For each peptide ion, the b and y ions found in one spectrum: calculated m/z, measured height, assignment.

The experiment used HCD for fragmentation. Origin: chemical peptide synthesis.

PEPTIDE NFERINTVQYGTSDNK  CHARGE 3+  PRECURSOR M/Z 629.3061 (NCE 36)
MZ:1102.564 i:25 annotation:b9
MZ:974.505 i:30 annotation:b8
MZ:912.406 i:32 annotation:y8
MZ:886.434 i:3 annotation:y15(2+)
MZ:875.437 i:100 annotation:b7
MZ:784.347 i:74 annotation:y7
MZ:774.389 i:38 annotation:b6
MZ:670.328 i:4 annotation:y12(2+)
MZ:660.346 i:18 annotation:b5
MZ:621.284 i:84 annotation:y6
MZ:564.262 i:21 annotation:y5
MZ:547.262 i:18 annotation:b4
MZ:463.215 i:40 annotation:y4
MZ:438.222 i:15 annotation:b7(2+)
MZ:391.161 i:3 annotation:b3
MZ:387.698 i:13 annotation:b6(2+)
MZ:376.183 i:21 annotation:y3
MZ:262.119 i:12 annotation:b2
MZ:261.156 i:65 annotation:y2
MZ:147.113 i:15 annotation:y1
MZ:131.081 i:8 annotation:y2(2+)

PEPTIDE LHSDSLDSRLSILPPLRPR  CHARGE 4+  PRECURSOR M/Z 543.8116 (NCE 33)
MZ:768.352 i:6 annotation:b7
MZ:760.457 i:2 annotation:y13(2+)
MZ:735.462 i:11 annotation:y6
MZ:687.052 i:7 annotation:y18(3+)
MZ:662.846 i:3 annotation:b12(2+)
MZ:641.365 i:100 annotation:y17(3+)
MZ:638.410 i:5 annotation:y5
MZ:612.355 i:13 annotation:y16(3+)
MZ:606.304 i:4 annotation:b11(2+)
MZ:581.377 i:4 annotation:y10(2+)
MZ:574.012 i:18 annotation:y15(3+)
MZ:540.241 i:2 annotation:b5
MZ:524.835 i:2 annotation:y9(2+)
MZ:468.965 i:89 annotation:y12(3+)
MZ:424.777 i:2 annotation:y7(2+)
MZ:368.235 i:16 annotation:y6(2+)
MZ:272.172 i:2 annotation:y2
MZ:251.150 i:30 annotation:b2
MZ:175.119 i:4 annotation:y1

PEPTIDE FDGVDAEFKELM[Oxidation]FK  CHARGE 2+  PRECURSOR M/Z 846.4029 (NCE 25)
MZ:1545.693 i:4 annotation:b13
MZ:1429.703 i:3 annotation:y12
MZ:1398.625 i:7 annotation:b12
MZ:1273.613 i:31 annotation:y10
MZ:1251.589 i:7 annotation:b11
MZ:1158.586 i:19 annotation:y9
MZ:1138.505 i:8 annotation:b10
MZ:1087.549 i:17 annotation:y8
MZ:1009.463 i:3 annotation:b9
MZ:958.507 i:25 annotation:y7
MZ:881.368 i:6 annotation:b8
MZ:811.438 i:17 annotation:y6
MZ:772.869 i:20 annotation:y13(2+)
MZ:734.299 i:11 annotation:b7
MZ:715.355 i:100 annotation:y12(2+)
MZ:699.816 i:3 annotation:b12(2+)
MZ:686.844 i:8 annotation:y11(2+)
MZ:683.343 i:34 annotation:y5
MZ:637.310 i:20 annotation:y10(2+)
MZ:605.257 i:6 annotation:b6
MZ:579.797 i:9 annotation:y9(2+)
MZ:554.301 i:14 annotation:y4
MZ:534.219 i:20 annotation:b5
MZ:441.217 i:12 annotation:y3
MZ:419.193 i:13 annotation:b4
MZ:320.124 i:35 annotation:b3
MZ:294.181 i:21 annotation:y2
MZ:263.103 i:14 annotation:b2
MZ:147.113 i:9 annotation:y1

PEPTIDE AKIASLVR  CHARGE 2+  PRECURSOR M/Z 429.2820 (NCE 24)
MZ:658.425 i:100 annotation:y6
MZ:545.341 i:57 annotation:y5
MZ:474.303 i:14 annotation:y4
MZ:393.763 i:16 annotation:y7(2+)
MZ:387.271 i:2 annotation:y3
MZ:384.261 i:3 annotation:b4
MZ:313.223 i:14 annotation:b3
MZ:274.187 i:1 annotation:y2
MZ:200.139 i:37 annotation:b2
MZ:175.119 i:3 annotation:y1

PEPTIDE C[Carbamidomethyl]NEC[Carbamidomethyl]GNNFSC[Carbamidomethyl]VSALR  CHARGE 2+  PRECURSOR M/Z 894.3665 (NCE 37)
MZ:1513.652 i:26 annotation:y13
MZ:1384.610 i:54 annotation:y12
MZ:1224.579 i:69 annotation:y11
MZ:1167.557 i:27 annotation:y10
MZ:1053.515 i:48 annotation:y9
MZ:939.472 i:57 annotation:y8
MZ:792.403 i:100 annotation:y7
MZ:735.219 i:3 annotation:b6
MZ:705.371 i:44 annotation:y6
MZ:545.341 i:30 annotation:y5
MZ:446.272 i:69 annotation:y4
MZ:404.123 i:66 annotation:b3
MZ:359.240 i:25 annotation:y3
MZ:288.203 i:23 annotation:y2
MZ:275.081 i:78 annotation:b2
MZ:175.119 i:58 annotation:y1

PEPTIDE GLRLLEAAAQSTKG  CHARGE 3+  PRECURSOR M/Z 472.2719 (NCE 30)
MZ:895.536 i:20 annotation:b9
MZ:862.427 i:7 annotation:y9
MZ:824.499 i:61 annotation:b8
MZ:753.462 i:100 annotation:b7
MZ:733.384 i:32 annotation:y8
MZ:682.425 i:91 annotation:b6
MZ:662.347 i:39 annotation:y7
MZ:622.852 i:7 annotation:y12(2+)
MZ:591.310 i:84 annotation:y6
MZ:553.382 i:39 annotation:b5
MZ:520.273 i:61 annotation:y5
MZ:448.272 i:5 annotation:b9(2+)
MZ:440.298 i:16 annotation:b4
MZ:412.753 i:20 annotation:b8(2+)
MZ:392.214 i:79 annotation:y4
MZ:377.235 i:24 annotation:b7(2+)
MZ:341.716 i:9 annotation:b6(2+)
MZ:331.677 i:5 annotation:y7(2+)
MZ:327.214 i:13 annotation:b3
MZ:305.182 i:19 annotation:y3
MZ:296.158 i:11 annotation:y6(2+)
MZ:260.640 i:8 annotation:y5(2+)
MZ:204.134 i:36 annotation:y2
MZ:171.113 i:16 annotation:b2

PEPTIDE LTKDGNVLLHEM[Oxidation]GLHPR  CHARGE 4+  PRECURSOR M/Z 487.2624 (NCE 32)
MZ:1105.557 i:4 annotation:y9
MZ:992.473 i:13 annotation:y8
MZ:855.414 i:30 annotation:y7
MZ:841.478 i:5 annotation:b8
MZ:802.404 i:50 annotation:y14(2+)
MZ:744.891 i:15 annotation:y13(2+)
MZ:728.394 i:31 annotation:b7
MZ:726.372 i:15 annotation:y6
MZ:716.380 i:5 annotation:y12(2+)
MZ:659.358 i:15 annotation:y11(2+)
MZ:629.325 i:29 annotation:b6
MZ:611.653 i:18 annotation:y16(3+)
MZ:610.835 i:12 annotation:b11(2+)
MZ:609.824 i:41 annotation:y10(2+)
MZ:579.336 i:22 annotation:y5
MZ:577.970 i:35 annotation:y15(3+)
MZ:553.282 i:65 annotation:y9(2+)
MZ:535.272 i:5 annotation:y14(3+)
MZ:496.740 i:100 annotation:y8(2+)
MZ:458.261 i:8 annotation:b4
MZ:428.211 i:17 annotation:y7(2+)
MZ:409.231 i:36 annotation:y3
MZ:406.885 i:8 annotation:y10(3+)
MZ:369.191 i:7 annotation:y9(3+)
MZ:364.701 i:4 annotation:b7(2+)
MZ:331.496 i:19 annotation:y8(3+)
MZ:272.172 i:72 annotation:y2
MZ:215.139 i:21 annotation:b2
MZ:205.119 i:9 annotation:y3(2+)
MZ:175.119 i:24 annotation:y1

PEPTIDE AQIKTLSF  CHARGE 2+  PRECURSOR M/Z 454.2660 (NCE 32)
MZ:742.446 i:8 annotation:b7
MZ:708.429 i:54 annotation:y6
MZ:655.414 i:10 annotation:b6
MZ:595.345 i:40 annotation:y5
MZ:542.330 i:13 annotation:b5
MZ:467.250 i:6 annotation:y4
MZ:441.282 i:4 annotation:b4
MZ:366.202 i:2 annotation:y3
MZ:313.187 i:11 annotation:b3
MZ:253.118 i:63 annotation:y2
MZ:200.103 i:97 annotation:b2
MZ:166.086 i:100 annotation:y1

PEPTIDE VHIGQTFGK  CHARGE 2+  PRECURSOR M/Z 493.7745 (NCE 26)
MZ:887.473 i:2 annotation:y8
MZ:840.436 i:2 annotation:b8
MZ:783.415 i:3 annotation:b7
MZ:750.414 i:100 annotation:y7
MZ:637.330 i:48 annotation:y6
MZ:636.346 i:3 annotation:b6
MZ:580.309 i:2 annotation:y5
MZ:535.299 i:1 annotation:b5
MZ:452.250 i:4 annotation:y4
MZ:444.240 i:86 annotation:y8(2+)
MZ:351.203 i:4 annotation:y3
MZ:350.219 i:22 annotation:b3
MZ:237.135 i:80 annotation:b2
MZ:204.134 i:7 annotation:y2
MZ:147.113 i:4 annotation:y1

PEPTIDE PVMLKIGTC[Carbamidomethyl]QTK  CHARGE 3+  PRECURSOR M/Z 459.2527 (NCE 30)
MZ:1048.582 i:10 annotation:y9
MZ:935.498 i:27 annotation:y8
MZ:807.403 i:76 annotation:y7
MZ:694.319 i:100 annotation:y6
MZ:639.849 i:44 annotation:y11(2+)
MZ:637.297 i:12 annotation:y5
MZ:590.315 i:50 annotation:y10(2+)
MZ:569.348 i:4 annotation:b5
MZ:536.250 i:10 annotation:y4
MZ:524.795 i:17 annotation:y9(2+)
MZ:468.253 i:32 annotation:y8(2+)
MZ:441.253 i:8 annotation:b4
MZ:376.219 i:5 annotation:y3
MZ:328.169 i:21 annotation:b3
MZ:285.178 i:2 annotation:b5(2+)
MZ:248.160 i:9 annotation:y2
MZ:197.128 i:40 annotation:b2
MZ:147.113 i:20 annotation:y1